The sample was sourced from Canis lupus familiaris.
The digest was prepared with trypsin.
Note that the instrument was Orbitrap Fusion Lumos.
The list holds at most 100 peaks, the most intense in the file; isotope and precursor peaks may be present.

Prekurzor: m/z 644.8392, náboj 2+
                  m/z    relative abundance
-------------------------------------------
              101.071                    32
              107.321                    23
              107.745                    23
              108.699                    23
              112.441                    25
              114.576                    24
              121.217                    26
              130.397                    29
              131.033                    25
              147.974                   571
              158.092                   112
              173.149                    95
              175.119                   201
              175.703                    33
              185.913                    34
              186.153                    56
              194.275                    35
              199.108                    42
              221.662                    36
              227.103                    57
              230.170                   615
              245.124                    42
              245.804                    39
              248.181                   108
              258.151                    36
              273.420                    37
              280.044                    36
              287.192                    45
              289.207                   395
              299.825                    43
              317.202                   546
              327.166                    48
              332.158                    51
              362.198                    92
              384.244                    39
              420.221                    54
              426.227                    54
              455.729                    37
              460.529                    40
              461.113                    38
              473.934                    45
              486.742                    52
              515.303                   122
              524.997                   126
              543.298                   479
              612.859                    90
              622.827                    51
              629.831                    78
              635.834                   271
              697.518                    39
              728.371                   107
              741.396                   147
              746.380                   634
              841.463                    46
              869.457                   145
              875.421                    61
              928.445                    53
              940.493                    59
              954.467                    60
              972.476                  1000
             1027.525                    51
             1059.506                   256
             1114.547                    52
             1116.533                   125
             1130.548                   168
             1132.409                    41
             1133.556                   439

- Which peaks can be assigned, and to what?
  175.119 -> y1; 420.221 -> y4; 746.380 -> y7; 875.421 -> y8; 972.476 -> y9; 486.742 -> y9^2+; 317.202 -> b1; 543.298 -> b3; 741.396 -> b5; 869.457 -> b6; 940.493 -> b7; 1027.525 -> b8; 1114.547 -> b9; 158.092 -> y1-NH3; 245.124 -> y2-NH3; 332.158 -> y3-NH3; 728.371 -> y7-H2O; 954.467 -> y9-H2O; 289.207 -> a1; 515.303 -> a3; 841.463 -> a6; 635.834 -> prec-H2O^2+; 199.108 -> internal PT; 227.103 -> internal PE; 327.166 -> internal PTQ; 101.071 -> imm(Q); 230.170 -> intact tag

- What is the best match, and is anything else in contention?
  [TMT6plex]-SPEPTQASSR
Probability: 0.99
Competing matches: -